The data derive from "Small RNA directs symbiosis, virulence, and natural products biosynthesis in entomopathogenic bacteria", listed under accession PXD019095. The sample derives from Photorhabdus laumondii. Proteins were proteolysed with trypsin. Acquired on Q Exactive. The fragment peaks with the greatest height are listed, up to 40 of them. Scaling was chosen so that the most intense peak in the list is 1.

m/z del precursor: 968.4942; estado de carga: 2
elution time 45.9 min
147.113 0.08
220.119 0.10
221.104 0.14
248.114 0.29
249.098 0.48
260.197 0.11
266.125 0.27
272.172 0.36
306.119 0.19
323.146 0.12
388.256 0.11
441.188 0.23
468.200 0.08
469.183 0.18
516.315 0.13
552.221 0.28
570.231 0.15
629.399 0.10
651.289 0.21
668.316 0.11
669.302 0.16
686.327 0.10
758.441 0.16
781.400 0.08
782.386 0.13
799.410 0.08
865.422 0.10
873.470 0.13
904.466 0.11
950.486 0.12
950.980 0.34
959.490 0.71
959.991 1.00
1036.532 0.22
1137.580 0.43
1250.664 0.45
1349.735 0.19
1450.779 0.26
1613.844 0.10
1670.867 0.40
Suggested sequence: QHGYTVLTYDELQQLK
Estimated confidence: 0.99
Modified residues: none
Formula: C87H134N22O28
Monoisotopic mass: 1934.9738 Da
Precursor error: +0.0 ppm
Cleavages seen: 15 of 15
Source protein: Uncharacterized protein (GPY51_02690, A0A6L9JIQ4)
Position in protein: 71-86
Taxon: Photorhabdus laumondii
Observed mass: 1934.974 Da
Residues whose order the peaks leave open: none
Fragment assignments: {"y1": 147.113, "y2": 260.197, "y3": 388.256, "y4": 516.315, "y5": 629.399, "y6": 758.441, "y7": 873.470, "y8": 1036.532, "y9": 1137.580, "y10": 1250.664, "y11": 1349.735, "y12": 1450.779, "y13": 1613.844, "y14": 1670.867, "y15(2+)": 904.466, "b2": 266.125, "b3": 323.146, "b6": 686.327, "b7": 799.410, "b2-18": 248.114, "b2-17": 249.098, "b3-17": 306.119, "b4-18": 468.200, "b4-17": 469.183, "b5-17": 570.231, "b6-18": 668.316, "b6-17": 669.302, "b7-18": 781.400, "b7-17": 782.386, "p-18(2+)": 959.490, "p-17(2+)": 959.991}